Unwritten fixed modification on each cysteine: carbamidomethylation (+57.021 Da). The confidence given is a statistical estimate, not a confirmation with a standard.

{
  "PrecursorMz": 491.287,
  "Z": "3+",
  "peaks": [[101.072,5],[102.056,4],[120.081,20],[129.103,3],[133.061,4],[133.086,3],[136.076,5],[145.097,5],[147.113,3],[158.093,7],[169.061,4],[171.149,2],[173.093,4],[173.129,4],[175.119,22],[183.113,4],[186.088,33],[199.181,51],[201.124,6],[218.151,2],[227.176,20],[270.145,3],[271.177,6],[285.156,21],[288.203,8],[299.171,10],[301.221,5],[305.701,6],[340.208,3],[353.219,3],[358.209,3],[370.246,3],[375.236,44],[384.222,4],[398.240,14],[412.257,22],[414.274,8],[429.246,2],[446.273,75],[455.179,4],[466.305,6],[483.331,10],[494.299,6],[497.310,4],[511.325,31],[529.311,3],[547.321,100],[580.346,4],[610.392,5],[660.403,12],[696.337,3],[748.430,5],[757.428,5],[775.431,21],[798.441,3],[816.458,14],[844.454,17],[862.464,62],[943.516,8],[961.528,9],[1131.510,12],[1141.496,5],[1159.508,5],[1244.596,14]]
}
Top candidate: LIGQVVSS(fo)LTASLR (0.90)
Intensity explained: 80% | Protein match: Tubulin alpha chain (TB927.1.2340, Q4GYY5) | Residues: 230-243 | Species: Trypanosoma brucei | Observed mass: 1470.839 Da
Interpreted peaks: y1 (175.119); y2 (288.203); y3 (375.236); y4 (446.273); y5 (547.321); y6 (660.403); y7 (775.431); y8 (862.464); y9 (961.528); b2 (227.176); b4 (412.257); b5 (511.325); b6 (610.392); y1-NH3 (158.093); y2-NH3 (271.177); y3-NH3 (358.209); y4-NH3 (429.246); y5-H2O (529.311); y7-H2O (757.428); y8-H2O (844.454); y9-H2O (943.516); b5-NH3 (494.299); a2 (199.181); a5 (483.331); internal TA-CO (145.097); internal TA (173.093); internal SL-CO (173.129); internal SL-H2O (183.113); internal GQ (186.088); internal SL (201.124); internal GQV (285.156); internal IGQ (299.171); internal GQVV (384.222); internal IGQV (398.240); Q immonium (101.072)

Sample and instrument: Source organism: Trypanosoma brucei. The digesting enzyme was trypsin. The data come from Q Exactive. Fragment m/z values are singly charged equivalents where a charge could be assigned, and as recorded otherwise.